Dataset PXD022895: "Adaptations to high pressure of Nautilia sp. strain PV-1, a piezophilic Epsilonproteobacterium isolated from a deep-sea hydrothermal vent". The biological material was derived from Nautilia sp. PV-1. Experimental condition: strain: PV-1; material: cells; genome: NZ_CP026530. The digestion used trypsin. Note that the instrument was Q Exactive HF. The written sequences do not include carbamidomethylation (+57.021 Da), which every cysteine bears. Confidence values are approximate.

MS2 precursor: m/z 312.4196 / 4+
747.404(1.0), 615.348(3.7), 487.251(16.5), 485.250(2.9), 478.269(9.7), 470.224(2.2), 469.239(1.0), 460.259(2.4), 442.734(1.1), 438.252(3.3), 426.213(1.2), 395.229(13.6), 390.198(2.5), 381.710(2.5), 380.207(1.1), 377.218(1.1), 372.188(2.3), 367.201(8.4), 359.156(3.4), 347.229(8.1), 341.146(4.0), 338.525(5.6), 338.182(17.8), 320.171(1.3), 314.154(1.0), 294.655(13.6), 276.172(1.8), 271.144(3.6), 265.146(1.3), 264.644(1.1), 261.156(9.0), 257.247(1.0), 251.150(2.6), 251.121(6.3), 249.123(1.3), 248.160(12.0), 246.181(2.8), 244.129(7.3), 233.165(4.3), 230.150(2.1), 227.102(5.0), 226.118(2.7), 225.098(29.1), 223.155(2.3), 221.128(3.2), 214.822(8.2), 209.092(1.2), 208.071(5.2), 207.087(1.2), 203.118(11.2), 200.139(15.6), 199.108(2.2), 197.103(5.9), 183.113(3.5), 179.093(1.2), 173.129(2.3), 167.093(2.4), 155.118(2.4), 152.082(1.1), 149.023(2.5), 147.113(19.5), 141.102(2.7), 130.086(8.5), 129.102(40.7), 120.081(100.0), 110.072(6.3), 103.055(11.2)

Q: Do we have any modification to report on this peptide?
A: None to report.

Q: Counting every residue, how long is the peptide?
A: 10 residues long.

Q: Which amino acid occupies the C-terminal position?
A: It is lysine (K).

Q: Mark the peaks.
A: y_1+ +K = 147.113, y_2+ +N = 261.156, y_3+ +E = 390.198, y_4+ +P = 487.251, y_4++ = 244.129, y_5+ +K = 615.348, y_6++ +F = 381.710, y_7++ +L = 438.252, y_9+++ +SH = 367.201, b_4+ = 485.250, y_1-H2O+ = 129.102, y_1-NH3+ = 130.086, y_3-H2O+ = 372.188, y_4-H2O+ = 469.239, y_4-NH3+ = 470.224, int. SH-CO = 197.103, int. PE-CO = 199.108, int. SH-H2O = 207.087, int. PE-H2O = 209.092, int. HL-CO = 223.155, int. SH = 225.098, int. PE = 227.102, int. HL = 251.150, int. FK = 276.172, int. SHL-H2O = 320.171, int. SHL = 338.182, int. PEN = 341.146, immonium H = 110.072, immonium F = 120.081

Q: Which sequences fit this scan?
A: FSHLFKPENK
How sure: 0.99

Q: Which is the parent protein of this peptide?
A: PorB subunit of pyruvate:flavodoxin oxidoreductase (NAMH_0243, B9L7Q9, Nautilia profundicola), residues 283 to 292.